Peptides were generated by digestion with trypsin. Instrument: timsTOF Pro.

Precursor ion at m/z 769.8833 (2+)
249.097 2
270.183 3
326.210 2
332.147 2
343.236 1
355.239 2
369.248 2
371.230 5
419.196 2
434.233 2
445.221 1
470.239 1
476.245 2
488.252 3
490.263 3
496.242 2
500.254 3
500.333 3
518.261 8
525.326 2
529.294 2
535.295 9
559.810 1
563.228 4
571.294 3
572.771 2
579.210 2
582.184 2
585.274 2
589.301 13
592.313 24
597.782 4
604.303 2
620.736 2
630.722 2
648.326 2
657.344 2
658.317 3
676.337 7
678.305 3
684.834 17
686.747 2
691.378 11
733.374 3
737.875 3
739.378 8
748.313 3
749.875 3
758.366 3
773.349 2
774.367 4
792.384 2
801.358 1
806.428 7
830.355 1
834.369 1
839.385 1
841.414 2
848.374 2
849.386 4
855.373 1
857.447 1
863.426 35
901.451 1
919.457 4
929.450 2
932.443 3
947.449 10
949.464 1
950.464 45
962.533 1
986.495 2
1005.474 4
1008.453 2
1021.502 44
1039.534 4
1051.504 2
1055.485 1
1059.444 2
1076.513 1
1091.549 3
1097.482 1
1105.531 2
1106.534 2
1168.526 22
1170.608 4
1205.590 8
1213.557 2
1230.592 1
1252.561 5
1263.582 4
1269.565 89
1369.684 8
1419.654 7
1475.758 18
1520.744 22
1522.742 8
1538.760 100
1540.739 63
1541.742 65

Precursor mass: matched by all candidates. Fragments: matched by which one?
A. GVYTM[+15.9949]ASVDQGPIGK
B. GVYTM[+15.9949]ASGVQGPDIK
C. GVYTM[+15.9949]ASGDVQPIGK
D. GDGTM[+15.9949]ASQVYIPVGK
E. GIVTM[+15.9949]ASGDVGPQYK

Best fit: E
b and y ions matched in the spectrum: 0 for A, 2 for B, 0 for C, 0 for D and 16 for E.

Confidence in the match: 0.99
Matched peaks:
- b3, 270.183
- a4, 343.236
- b4, 371.230
- internal VTM[+15.9949]A, 419.196
- b5-H2O, 500.254
- b5, 518.261
- y4, 535.295
- b6-H2O, 571.294
- b6, 589.301
- y5, 592.313
- b7-H2O, 658.317
- b7, 676.337
- y13(2+), 684.834
- y6, 691.378
- b9-H2O, 830.355
- b9, 848.374
- y8, 863.426
- a10, 919.457
- b10-H2O, 929.450
- y9-H2O, 932.443
- b10, 947.449
- y9, 950.464
- y10, 1021.502
- y11, 1168.526
- y12-CH4SO, 1205.590
- y12-NH3, 1252.561
- y12, 1269.565
- precursor, 1538.760